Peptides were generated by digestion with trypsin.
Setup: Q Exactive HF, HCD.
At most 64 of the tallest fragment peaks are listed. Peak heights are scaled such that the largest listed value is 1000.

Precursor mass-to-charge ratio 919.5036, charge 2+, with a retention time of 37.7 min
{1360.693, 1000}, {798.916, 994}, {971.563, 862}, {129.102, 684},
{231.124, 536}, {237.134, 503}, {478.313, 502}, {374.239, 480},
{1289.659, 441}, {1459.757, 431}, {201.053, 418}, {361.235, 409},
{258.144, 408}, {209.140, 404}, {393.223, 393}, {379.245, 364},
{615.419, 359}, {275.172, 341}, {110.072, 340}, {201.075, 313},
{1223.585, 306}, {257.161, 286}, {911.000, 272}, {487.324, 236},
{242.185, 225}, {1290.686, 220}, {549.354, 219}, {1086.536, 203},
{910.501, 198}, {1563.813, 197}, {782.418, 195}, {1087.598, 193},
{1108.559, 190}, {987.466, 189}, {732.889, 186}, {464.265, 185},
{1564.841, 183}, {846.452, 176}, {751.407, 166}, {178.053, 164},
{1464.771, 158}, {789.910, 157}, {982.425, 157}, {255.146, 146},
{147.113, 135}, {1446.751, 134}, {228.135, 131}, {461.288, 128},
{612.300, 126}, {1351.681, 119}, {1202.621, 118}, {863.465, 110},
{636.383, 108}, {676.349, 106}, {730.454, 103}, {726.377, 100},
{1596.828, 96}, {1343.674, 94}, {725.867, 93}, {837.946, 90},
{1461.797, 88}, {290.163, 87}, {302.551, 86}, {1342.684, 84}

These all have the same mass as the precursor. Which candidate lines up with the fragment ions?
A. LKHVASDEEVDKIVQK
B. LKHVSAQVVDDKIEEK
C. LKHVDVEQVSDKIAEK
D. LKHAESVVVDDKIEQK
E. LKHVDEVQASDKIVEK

A: LKHVASDEEVDKIVQK.

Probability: 0.99
Fragment annotation: 147.113 [y(1)+], 275.172 [y(2)+], 374.239 [y(3)+], 487.324 [y(4)+], 615.419 [y(5)+], 730.454 [y(6)+], 1087.598 [y(9)+], 1202.621 [y(10)+], 1289.659 [y(11)+], 1360.693 [y(12)+], 1459.757 [y(13)+], 1596.828 [y(14)+], 798.916 [y(14)++], 242.185 [b(2)+], 379.245 [b(3)+], 478.313 [b(4)+], 549.354 [b(5)+], 636.383 [b(6)+], 751.407 [b(7)+], 1108.559 [b(10)+], 1223.585 [b(11)+], 612.300 [b(11)++], 1351.681 [b(12)+], 676.349 [b(12)++], 1464.771 [b(13)+], 732.889 [b(13)++], 782.418 [b(14)++], 846.452 [b(15)++], 129.102 [y(1)-H2O+], 257.161 [y(2)-H2O+], 258.144 [y(2)-NH3+], 1342.684 [y(12)-H2O+], 1343.674 [y(12)-NH3+], 789.910 [y(14)-H2O++], 361.235 [b(3)-H2O+], 461.288 [b(4)-NH3+], 1446.751 [b(13)-H2O+], 837.946 [b(15)-NH3++], 910.501 [parent-H2O++], 911.000 [parent-NH3++], 209.140 [internal HV-CO], 228.135 [internal VQ], 237.134 [internal HV], 110.072 [imm. H]